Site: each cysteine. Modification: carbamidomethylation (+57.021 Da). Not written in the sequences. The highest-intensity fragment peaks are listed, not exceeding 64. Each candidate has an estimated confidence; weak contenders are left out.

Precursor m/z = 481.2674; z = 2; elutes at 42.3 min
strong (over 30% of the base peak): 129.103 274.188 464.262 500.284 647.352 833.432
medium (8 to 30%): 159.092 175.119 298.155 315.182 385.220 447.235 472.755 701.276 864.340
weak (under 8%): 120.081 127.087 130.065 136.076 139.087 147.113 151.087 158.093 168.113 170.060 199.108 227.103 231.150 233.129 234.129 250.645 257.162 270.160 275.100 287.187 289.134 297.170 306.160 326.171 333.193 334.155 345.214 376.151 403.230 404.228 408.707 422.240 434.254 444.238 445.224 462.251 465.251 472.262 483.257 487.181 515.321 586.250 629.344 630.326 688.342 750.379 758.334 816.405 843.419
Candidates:
* KWFPEVR	99%
Modifications: none | Calculated monoisotopic mass: 960.5181 Da
Labelled peaks: 647.352 y5 | 833.432 y6 | 500.284 y4 | 274.188 y2 | 385.220 y3-H2O | 298.155 b2-NH3 | 472.755 parent-NH3^2 | 175.119 y1 | 159.092 immonium W | 315.182 b2 | 483.257 y4-NH3 | 462.251 b3 | 688.342 b5 | 306.160 int WF-CO | 120.081 immonium F | 630.326 y5-NH3 | 227.103 int PE | 445.224 b3-NH3 | 444.238 b3-H2O | 326.171 int PEV | 434.254 a3 | 158.093 y1-NH3 | 257.162 y2-NH3 | 334.155 int WF | 629.344 y5-H2O | 816.405 y6-NH3 | 403.230 y3 | 472.262 parent-H2O^2 | 297.170 b2-H2O | 287.187 a2 | 250.645 y4^2 | 408.707 y6-NH3^2 | 199.108 int PE-CO

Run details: This one is from Homo sapiens. For these spectra the fragmentation method was HCD.